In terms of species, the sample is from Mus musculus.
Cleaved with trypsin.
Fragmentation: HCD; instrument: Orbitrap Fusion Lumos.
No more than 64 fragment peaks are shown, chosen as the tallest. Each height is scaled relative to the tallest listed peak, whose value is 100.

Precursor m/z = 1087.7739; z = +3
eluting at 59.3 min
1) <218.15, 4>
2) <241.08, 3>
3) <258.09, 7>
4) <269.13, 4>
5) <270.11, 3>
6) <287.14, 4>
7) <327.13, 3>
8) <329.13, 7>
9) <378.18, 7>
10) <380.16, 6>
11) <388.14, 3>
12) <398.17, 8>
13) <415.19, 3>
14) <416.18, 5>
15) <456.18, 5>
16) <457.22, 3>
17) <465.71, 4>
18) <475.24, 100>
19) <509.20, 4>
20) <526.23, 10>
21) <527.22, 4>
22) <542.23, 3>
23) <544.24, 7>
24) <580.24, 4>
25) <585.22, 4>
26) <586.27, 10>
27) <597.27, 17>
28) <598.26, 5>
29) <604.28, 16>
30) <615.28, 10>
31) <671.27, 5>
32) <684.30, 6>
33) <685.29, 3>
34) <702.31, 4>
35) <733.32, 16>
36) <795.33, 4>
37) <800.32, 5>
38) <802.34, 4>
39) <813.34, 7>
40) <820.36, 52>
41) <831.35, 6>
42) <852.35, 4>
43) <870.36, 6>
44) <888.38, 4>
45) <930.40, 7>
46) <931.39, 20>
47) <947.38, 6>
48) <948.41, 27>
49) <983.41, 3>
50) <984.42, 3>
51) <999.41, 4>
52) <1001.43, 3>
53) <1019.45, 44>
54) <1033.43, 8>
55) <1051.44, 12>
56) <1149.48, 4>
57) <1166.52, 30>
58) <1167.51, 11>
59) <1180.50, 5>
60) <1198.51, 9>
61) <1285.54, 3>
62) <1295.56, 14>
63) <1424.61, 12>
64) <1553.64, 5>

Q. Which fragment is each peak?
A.
218.15 y2
258.09 int PC[Carbamidomethyl]
269.13 int GTQ-18
270.11 b3-18
287.14 int GTQ
329.13 int PC[Carbamidomethyl]A
378.18 y3
398.17 b4-18
415.19 int GTQQ
416.18 b4
457.22 y4-18
465.71 y8-18^2
475.24 y4
526.23 b5-18
527.22 b5-17
544.24 b5
586.27 y5-18
597.27 b6-18
604.28 y5
615.28 b6
684.30 b7-18
685.29 b7-17
702.31 b7
733.32 y6
813.34 b8-18
820.36 y7
831.35 b8
870.36 b9-18
888.38 b9
930.40 y8-18
931.39 y8-17
948.41 y8
983.41 y17-98^2
1019.45 y9
1033.43 b10-18
1051.44 b10
1166.52 y10
1180.50 b11-18
1198.51 b11
1285.54 b12
1295.56 y11
1424.61 y12
1553.64 y13

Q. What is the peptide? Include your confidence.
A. EGTQQASEGYFSQS[Phospho]QEEEFAQSEEPC[Carbamidomethyl]AK [85%] or EGTQQASEGYFS[Phospho]QSQEEEFAQSEEPC[Carbamidomethyl]AK [10%]

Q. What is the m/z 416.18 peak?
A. The peak at m/z 416.18 is the ion b4, which here means the first 4 residues (EGTQ), charge 1+.